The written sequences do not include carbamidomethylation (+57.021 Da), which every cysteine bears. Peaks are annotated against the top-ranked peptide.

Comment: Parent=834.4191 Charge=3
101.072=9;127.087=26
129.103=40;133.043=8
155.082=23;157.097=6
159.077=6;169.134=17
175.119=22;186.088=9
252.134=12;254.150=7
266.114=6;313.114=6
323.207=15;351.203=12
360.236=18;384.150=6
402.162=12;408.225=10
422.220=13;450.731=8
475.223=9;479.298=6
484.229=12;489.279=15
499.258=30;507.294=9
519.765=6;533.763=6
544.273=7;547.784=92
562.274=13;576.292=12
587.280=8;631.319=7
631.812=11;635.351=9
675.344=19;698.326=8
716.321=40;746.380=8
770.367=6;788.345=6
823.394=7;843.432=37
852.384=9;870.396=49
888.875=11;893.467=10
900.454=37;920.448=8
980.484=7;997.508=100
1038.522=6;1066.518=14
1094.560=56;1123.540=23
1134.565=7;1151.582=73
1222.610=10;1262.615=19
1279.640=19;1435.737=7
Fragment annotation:
y1 +R: 175.119
y3 +GK: 360.236
y4 +E: 489.279
y6 +GE: 675.344
y7 +A: 746.380
y8 +P: 843.432
y8^2: 422.220
y9 +G: 900.454
y9^2: 450.731
y10 +P: 997.508
y10^2: 499.258
y11 +P: 1094.560
y11^2: 547.784
y12 +G: 1151.582
y12^2: 576.292
y13 +Q: 1279.640
y15 +GV: 1435.737
y19^2: 893.467
b5: 402.162
b7 +KG: 587.280
b8 +E: 716.321
b10 +PG: 870.396
b11^2 +P: 484.229
b12 +V: 1066.518
b12^2: 533.763
b13 +G: 1123.540
b13^2: 562.274
b14 +V: 1222.610
y10-NH3: 980.484
y12-NH3: 1134.565
y13-NH3: 1262.615
y13-H2O^2: 631.319
y13-NH3^2: 631.812
b4-H2O: 313.114
b5-H2O: 384.150
b10-H2O: 852.384
b11-H2O^2: 475.223
a12: 1038.522
int(PG-CO): 127.087
int(VG-CO): 129.103
int(PG): 155.082
int(VG): 157.097
int(TG): 159.077
int(QG): 186.088
int(PGP): 252.134
int(GPV): 254.150
int(PGPV): 351.203
int(PGPVG): 408.225
int(PGPVGV): 507.294
imm. Q: 101.072
Possible sequences: {"GDTGAKGEPGPVGVQGPPGPAGEEGKR": "99%"}
Elemental formula: C105H169N33O38
Calculated mass: 2500.2306 Da
Error: +1.9 ppm
Explained intensity: 89%
Protein: Collagen alpha-1(I) chain (COL1A1, P02452)
Protein positions: 443-469
Neutral mass: 2500.235 Da

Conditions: Material from Homo sapiens was analysed. Proteome profiling of primary human endothelial cells and fibroblasts stimulated with interleukin 1-beta, fractionated into secreted, cytoplasmic and nuclear proteins, to define cell type-specific inflammatory signatures. This dataset holds the secreted proteins (supernatant) of untreated dermal fibroblasts, in three biological replicates, each injected twice. The sample: strain: normal human dermal fibroblasts (primary); material: cell culture supernatant (secreted proteins); treatment: untreated control; method: label-free DDA, Q Exactive. enzyme=trypsin. Note that fragmentation was by HCD.